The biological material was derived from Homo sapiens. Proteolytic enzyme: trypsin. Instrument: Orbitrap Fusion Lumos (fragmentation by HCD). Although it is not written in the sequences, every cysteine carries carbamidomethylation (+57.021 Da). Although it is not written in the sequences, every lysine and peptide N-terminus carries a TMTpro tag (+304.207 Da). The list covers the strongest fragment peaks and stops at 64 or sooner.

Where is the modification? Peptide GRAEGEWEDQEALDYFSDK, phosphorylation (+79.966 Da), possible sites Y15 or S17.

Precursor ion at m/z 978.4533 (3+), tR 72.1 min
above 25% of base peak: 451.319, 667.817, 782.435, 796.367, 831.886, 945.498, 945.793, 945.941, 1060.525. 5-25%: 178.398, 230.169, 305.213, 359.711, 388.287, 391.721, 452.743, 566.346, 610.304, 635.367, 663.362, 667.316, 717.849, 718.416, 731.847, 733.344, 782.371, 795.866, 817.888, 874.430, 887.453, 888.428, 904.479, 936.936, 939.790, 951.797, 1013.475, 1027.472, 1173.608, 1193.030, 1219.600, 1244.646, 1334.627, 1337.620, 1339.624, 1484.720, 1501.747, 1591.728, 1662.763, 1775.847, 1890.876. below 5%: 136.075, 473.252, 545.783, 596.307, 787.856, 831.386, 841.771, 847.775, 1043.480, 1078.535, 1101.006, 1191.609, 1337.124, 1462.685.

So it is S17: GRAEGEWEDQEALDYFS[+79.9663]DK. The modification must be on S17, not on Y15, to fit y3 at 733.344, b15^2 at 1027.472 and b16^2 at 1101.006.

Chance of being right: 99%
Fragment matches:
136.075	Y immonium
305.213	intact tag
359.711	b4^2
391.721	y4-H3PO4^2
451.319	y1
452.743	b6^2
473.252	y5-H3PO4^2
545.783	b7^2
566.346	y2
610.304	b8^2
635.367	y3-H3PO4
667.817	b9^2
718.416	b4
731.847	b10^2
733.344	y3
782.435	y4-H3PO4
787.856	b11-NH3^2
796.367	b11^2
831.886	b12^2
887.453	b6-NH3
888.428	b13^2
904.479	b6
936.936	b14-H2O^2
945.498	y5-H3PO4
945.793	precursor-H3PO4^3
945.941	b14^2
1027.472	b15^2
1043.480	y5
1060.525	y6-H3PO4
1101.006	b16^2
1173.608	y7-H3PO4
1191.609	a8
1193.030	b18-H3PO4^2
1219.600	b8
1244.646	y8-H3PO4
1334.627	b9
1462.685	b10
1501.747	y10-H3PO4
1591.728	b11
1662.763	b12
1775.847	b13
1890.876	b14